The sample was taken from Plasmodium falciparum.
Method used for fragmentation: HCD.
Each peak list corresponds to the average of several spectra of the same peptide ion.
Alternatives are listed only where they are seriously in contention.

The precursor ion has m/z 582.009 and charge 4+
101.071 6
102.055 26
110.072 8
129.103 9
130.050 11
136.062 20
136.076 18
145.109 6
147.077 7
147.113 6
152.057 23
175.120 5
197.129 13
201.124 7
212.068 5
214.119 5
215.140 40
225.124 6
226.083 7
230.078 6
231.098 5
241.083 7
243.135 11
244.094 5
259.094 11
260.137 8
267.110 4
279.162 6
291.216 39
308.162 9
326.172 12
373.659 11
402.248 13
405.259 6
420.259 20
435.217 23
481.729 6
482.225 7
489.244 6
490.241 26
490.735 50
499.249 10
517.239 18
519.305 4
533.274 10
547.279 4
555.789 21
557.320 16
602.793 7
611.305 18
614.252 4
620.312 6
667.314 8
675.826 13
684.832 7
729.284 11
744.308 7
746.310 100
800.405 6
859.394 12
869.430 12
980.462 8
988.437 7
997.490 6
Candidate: (itraq4)-DQENDLEEIQS(ph)NEHEK(itraq4) 99%
Theoretical neutral mass: 2324.0049 Da
Intensity explained: 60%
Backbone bonds with an ion: 9 of 15
Peak identities:
101.071 6 imm(Q)
102.055 26 imm(E)
110.072 8 imm(H)
129.103 9 unassigned
130.050 11 unassigned
136.062 20 unassigned
136.076 18 unassigned
145.109 6 whole tag
147.077 7 unassigned
147.113 6 unassigned
152.057 23 unassigned
175.120 5 unassigned
197.129 13 unassigned
201.124 7 unassigned
212.068 5 unassigned
214.119 5 unassigned
215.140 40 int(LE-CO)
225.124 6 int(LE-H2O)
226.083 7 int(EN-H2O)
230.078 6 int(ND)
231.098 5 int(EE-CO)
241.083 7 int(EE-H2O)
243.135 11 int(LE)
244.094 5 int(EN)
259.094 11 int(EE)
260.137 8 b1+
267.110 4 int(EH)
279.162 6 y3++
291.216 39 y1+
308.162 9 unassigned
326.172 12 unassigned
373.659 11 unassigned
402.248 13 y2-H2O+
405.259 6 unassigned
420.259 20 y2+
435.217 23 y6-H3PO4++
481.729 6 unassigned
482.225 7 unassigned
489.244 6 a3+
490.241 26 unassigned
490.735 50 unassigned
499.249 10 y7-H3PO4++
517.239 18 b3+
519.305 4 unassigned
533.274 10 unassigned
547.279 4 unassigned
555.789 21 y8-H3PO4++
557.320 16 y3+
602.793 7 unassigned
611.305 18 unassigned
614.252 4 b4-NH3+
620.312 6 y9-H3PO4++
667.314 8 unassigned
675.826 13 unassigned
684.832 7 y10-H3PO4++
729.284 11 b5-NH3+
744.308 7 unassigned
746.310 100 b5+
800.405 6 y5+
859.394 12 b6+
869.430 12 y6-H3PO4+
980.462 8 unassigned
988.437 7 b7+
997.490 6 y7-H3PO4+